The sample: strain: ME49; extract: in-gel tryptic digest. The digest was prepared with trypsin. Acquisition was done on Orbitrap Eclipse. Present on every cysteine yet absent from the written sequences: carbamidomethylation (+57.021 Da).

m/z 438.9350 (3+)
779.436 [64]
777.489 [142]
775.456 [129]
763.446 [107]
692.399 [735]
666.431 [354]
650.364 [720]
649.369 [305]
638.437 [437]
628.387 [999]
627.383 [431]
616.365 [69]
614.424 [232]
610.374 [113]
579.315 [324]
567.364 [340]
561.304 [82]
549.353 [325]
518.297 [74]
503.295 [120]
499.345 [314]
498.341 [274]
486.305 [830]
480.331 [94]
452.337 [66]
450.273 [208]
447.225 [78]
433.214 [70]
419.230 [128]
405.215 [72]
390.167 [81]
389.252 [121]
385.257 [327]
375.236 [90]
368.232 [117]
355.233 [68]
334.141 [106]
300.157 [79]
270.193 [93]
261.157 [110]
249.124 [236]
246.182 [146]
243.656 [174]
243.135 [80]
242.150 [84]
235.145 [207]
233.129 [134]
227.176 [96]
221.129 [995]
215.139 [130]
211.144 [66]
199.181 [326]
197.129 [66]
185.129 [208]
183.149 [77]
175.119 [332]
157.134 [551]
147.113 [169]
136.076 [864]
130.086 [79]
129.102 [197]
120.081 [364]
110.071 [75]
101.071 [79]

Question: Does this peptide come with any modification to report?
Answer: No, nothing to report.

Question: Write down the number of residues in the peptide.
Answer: Peptide length = 11 residues.

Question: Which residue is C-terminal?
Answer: Arginine, symbol R.

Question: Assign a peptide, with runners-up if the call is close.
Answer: RLPLSVYPTLR
ID confidence: confident, 99%

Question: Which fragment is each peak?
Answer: 136.076 is imm. Y | 486.305 is y4 | 638.437 is a6 | 666.431 is b6 | 567.364 is b5 | 175.119 is y1 | 549.353 is b5-H2O | 649.369 is y5 | 235.145 is y4-NH3++ | 243.656 is y4++ | 389.252 is y3 | 480.331 is b4 | 270.193 is b2 | 447.225 is internal SVYP | 452.337 is a4
Likely interfering peptide: DLFQLSR [z=2] - 375.236 is y3 | 503.295 is y4 | 650.364 is y5 | 763.446 is y6